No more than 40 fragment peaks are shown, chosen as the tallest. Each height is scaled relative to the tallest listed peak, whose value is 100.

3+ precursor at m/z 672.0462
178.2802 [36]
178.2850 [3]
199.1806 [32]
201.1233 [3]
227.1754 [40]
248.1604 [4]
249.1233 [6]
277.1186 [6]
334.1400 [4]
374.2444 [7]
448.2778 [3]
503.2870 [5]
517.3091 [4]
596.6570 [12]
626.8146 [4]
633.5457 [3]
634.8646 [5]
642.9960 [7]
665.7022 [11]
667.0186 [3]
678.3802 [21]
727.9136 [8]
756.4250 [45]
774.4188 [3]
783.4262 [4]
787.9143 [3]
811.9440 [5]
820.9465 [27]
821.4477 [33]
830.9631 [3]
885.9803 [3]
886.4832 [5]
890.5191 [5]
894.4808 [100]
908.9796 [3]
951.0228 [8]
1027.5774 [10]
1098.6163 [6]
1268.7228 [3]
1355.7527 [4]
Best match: LLFEGVSGLAHSELLSLTK
Estimated confidence: 99%
Mods: none
Calculated monoisotopic mass: 2013.1146 Da
Cleavages seen: 12 of 18
Organism: Bacillus subtilis
Stretches of unproven order: G8-L9, S12-L15, S16-L17, T18-K19
Peak annotations: 199.1806 is a2 | 201.1233 is int(LS) | 227.1754 is b2 | 248.1604 is y2 | 249.1233 is int(FE-CO) | 277.1186 is int(FE) | 334.1400 is int(FEG) | 374.2444 is b3 | 448.2778 is y4 | 503.2870 is b4 | 596.6570 is y17^3 | 634.8646 is y12^2 | 678.3802 is y13^2 | 727.9136 is y14^2 | 756.4250 is y15^2 | 811.9440 is y16-H2O^2 | 820.9465 is y16^2 | 821.4477 is y16^2+i | 890.5191 is y8 | 894.4808 is y17^2 | 951.0228 is y18^2 | 1027.5774 is y9 | 1098.6163 is y10 | 1268.7228 is y12 | 1355.7527 is y13

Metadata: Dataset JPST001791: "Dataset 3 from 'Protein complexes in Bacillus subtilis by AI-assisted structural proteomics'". The biological source of the sample is Bacillus subtilis subsp. subtilis str. 168. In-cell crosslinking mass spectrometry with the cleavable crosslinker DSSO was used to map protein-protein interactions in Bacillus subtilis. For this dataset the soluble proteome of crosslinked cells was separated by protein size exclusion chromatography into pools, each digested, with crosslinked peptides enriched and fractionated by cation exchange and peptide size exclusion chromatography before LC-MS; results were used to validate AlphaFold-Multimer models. Sample conditions: strain: 168; material: cells, soluble proteome; treatment: in-cell crosslinking with DSSO; extract: crosslinked peptides enriched by cation exchange and size exclusion chromatography. Cleavage enzyme: trypsin. The measurements were made on Orbitrap Fusion Lumos.